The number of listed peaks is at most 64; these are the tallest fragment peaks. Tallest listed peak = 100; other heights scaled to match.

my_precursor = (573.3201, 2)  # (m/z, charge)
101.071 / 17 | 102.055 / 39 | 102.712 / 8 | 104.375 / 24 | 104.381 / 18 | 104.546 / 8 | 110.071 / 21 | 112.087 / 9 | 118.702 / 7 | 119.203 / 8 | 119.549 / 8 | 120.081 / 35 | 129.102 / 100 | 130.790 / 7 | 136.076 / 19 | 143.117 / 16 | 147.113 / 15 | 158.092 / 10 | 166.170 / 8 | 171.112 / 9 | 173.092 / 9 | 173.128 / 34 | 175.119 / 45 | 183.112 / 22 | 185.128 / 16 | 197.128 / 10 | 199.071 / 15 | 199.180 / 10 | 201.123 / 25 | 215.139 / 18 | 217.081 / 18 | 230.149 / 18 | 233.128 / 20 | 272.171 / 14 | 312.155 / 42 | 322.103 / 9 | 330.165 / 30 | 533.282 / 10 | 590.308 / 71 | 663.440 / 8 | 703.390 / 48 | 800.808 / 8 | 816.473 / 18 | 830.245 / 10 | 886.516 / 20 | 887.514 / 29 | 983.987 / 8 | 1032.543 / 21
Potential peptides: {"LSELLGMQVR": "very strong, 99%"}
PTMs: none; Molecular formula: C49H88N14O15S; Cleavages seen: 7 of 9; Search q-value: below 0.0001; Source protein: Phosphoglycerate kinase (pgk, Q7WMK9); Residues: 87-96; Protein's organism: Bordetella bronchiseptica; Observed mass: 1144.626 Da
Peaks accounted for: 175.119: y1; 533.282: y4; 590.308: y5; 703.390: y6; 816.473: y7; 1032.543: y9; 201.123: b2; 330.165: b3; 158.092: y1-NH3; 183.112: b2-H2O; 312.155: b3-H2O; 173.128: a2; 101.071: imm(Q); 102.055: imm(E); 112.087: imm(R-NH3)

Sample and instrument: Sample species: Bordetella bronchiseptica. The sample: material: cells; medium: Stainer-Scholte medium. Protein digestion was performed with trypsin. What were the spectra measured on? Q Exactive.